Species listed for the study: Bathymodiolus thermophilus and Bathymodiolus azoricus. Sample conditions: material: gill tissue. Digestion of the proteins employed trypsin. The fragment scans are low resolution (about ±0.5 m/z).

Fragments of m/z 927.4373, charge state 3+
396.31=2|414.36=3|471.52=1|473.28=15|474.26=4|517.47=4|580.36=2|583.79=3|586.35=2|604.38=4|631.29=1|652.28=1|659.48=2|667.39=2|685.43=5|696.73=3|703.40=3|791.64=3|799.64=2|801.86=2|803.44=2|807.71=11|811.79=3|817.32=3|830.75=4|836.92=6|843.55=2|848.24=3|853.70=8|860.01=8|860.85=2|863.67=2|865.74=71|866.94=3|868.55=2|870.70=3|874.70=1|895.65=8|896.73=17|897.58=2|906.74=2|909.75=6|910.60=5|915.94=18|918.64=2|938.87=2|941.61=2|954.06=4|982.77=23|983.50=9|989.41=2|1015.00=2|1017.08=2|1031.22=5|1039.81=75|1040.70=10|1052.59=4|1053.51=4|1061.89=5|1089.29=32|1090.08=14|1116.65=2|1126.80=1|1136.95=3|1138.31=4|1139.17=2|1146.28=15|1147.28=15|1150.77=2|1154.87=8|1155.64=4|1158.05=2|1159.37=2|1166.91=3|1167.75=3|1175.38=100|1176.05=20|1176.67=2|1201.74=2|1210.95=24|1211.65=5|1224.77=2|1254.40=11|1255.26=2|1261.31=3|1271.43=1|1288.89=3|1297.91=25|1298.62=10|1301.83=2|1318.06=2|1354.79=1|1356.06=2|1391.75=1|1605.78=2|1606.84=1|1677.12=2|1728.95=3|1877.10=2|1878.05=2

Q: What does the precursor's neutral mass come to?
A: Taking the proton mass 1.00728 off the m/z and then multiplying by 3 gives 2779.290 Da.

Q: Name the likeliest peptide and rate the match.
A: SVSSAGDVNGDGLDDLIIGAHQADPDNK, probability 0.99

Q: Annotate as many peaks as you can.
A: y4 (473.28); y4 13C (474.26); b7-H2O (586.35); b7 (604.38); b8-H2O (685.43); b8 (703.40); y24+++ (807.71); b9 (817.32); y26+++ (865.74); y17++ (896.73); y18++ (954.06); y19++ (982.77); y20++ (1039.81); y21++ (1089.29); b24++ (1154.87); y23++ (1175.38); y24-H2O++ (1201.74); y24++ (1210.95); y25++ (1254.40); y26++ (1297.91); b18 (1728.95)

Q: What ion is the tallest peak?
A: It is y23++ at m/z 1175.38: the last 23 residues (GDVNGDGLDDLIIGAHQADPDNK), charge 2+.

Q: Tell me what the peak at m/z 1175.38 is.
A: Peak m/z 1175.38 -> y23++: the last 23 residues (GDVNGDGLDDLIIGAHQADPDNK), charge 2+.

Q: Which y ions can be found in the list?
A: y4, y17, y18, y19, y20, y21, y23, y24, y25 and y26.